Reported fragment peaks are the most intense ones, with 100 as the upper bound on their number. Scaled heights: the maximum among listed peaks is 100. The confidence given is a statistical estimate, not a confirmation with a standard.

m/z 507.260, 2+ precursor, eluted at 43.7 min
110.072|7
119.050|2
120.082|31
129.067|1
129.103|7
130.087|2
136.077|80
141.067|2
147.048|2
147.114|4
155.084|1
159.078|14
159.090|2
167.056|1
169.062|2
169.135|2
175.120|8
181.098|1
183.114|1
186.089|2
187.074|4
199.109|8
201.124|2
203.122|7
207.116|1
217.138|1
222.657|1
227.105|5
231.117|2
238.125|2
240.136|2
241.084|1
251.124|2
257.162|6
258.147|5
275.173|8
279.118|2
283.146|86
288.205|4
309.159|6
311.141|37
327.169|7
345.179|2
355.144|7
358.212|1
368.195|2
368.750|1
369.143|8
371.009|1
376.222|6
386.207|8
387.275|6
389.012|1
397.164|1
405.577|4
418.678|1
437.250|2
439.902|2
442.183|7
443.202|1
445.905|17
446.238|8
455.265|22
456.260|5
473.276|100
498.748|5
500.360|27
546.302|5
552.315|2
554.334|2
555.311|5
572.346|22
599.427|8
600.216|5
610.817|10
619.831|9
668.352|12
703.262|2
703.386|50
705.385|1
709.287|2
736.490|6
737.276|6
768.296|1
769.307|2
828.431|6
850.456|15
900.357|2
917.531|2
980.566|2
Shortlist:
* YFMVPTQK (prob. 0.90)
Molecular formula: C48H72N10O12S | Intensity explained: 67% | Backbone bonds with an ion: 7 of 7 | Protein match: Transcription factor AP-4 (TFAP4, Q01664) | Location: 3-10 | Species: Homo sapiens | Neutral mass: 1012.505 Da
Annotation: 147.114 -> y1 +K | 275.173 -> y2 +Q | 376.222 -> y3 +T | 473.276 -> y4 +P | 572.346 -> y5 +V | 703.386 -> y6 +M | 850.456 -> y7 +F | 311.141 -> b2 +YF | 442.183 -> b3 +M | 129.103 -> y1-H2O | 130.087 -> y1-NH3 | 257.162 -> y2-H2O | 258.147 -> y2-NH3 | 358.212 -> y3-H2O | 455.265 -> y4-H2O | 554.334 -> y5-H2O | 283.146 -> a2 | 498.748 -> p-NH3++ | 181.098 -> internal PT-H2O | 199.109 -> internal PT | 203.122 -> internal MV-CO | 231.117 -> internal MV | 251.124 -> internal FM-CO | 279.118 -> internal FM | 309.159 -> internal PTQ-H2O | 327.169 -> internal PTQ | 120.082 -> imm F | 136.077 -> imm Y

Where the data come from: The sample was taken from Homo sapiens. Ions fragmented via HCD.